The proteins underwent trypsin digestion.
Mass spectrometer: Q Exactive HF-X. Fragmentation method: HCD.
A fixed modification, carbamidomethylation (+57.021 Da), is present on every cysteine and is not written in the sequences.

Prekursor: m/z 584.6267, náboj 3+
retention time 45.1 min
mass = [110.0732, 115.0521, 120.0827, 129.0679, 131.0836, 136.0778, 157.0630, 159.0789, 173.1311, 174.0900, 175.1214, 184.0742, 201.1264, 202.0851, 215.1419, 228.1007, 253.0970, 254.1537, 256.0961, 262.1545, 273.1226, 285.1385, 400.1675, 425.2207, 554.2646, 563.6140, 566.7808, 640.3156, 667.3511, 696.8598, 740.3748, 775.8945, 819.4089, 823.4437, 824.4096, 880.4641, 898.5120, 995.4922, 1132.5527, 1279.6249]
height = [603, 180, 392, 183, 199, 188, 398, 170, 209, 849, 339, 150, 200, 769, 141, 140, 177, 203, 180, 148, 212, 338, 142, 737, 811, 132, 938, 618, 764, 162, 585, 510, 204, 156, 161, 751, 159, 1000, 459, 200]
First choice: NSASIFHDGGVLEYSR, very high
Modifications: none
Precursor error: +17.6 ppm
Matched intensity: 90%
Bond coverage: 14 of 15
Source protein: Aldo/keto reductase (MX635_03140, A0AAW8R6K4)
Protein positions: 190-205
Species: Carnobacterium divergens
Peak labels:
mz,ion
110.0732,imm H
115.0521,internal GG
120.0827,imm F
131.0836,internal SA-CO
136.0778,imm Y
159.0789,internal SA
173.1311,internal SI-CO
174.0900,a2
175.1214,y1
184.0742,b2-H2O
201.1264,internal SI
202.0851,b2
253.0970,internal HD
256.0961,b3-NH3
262.1545,y2
273.1226,b3
285.1385,internal FH
400.1675,internal FHD
425.2207,y3
554.2646,y4
566.7808,y10^2+
640.3156,y11^2+
667.3511,y5
696.8598,y12^2+
740.3748,y13^2+
775.8945,y14^2+
819.4089,y15^2+
823.4437,y7
880.4641,y8
995.4922,y9
1132.5527,y10
1279.6249,y11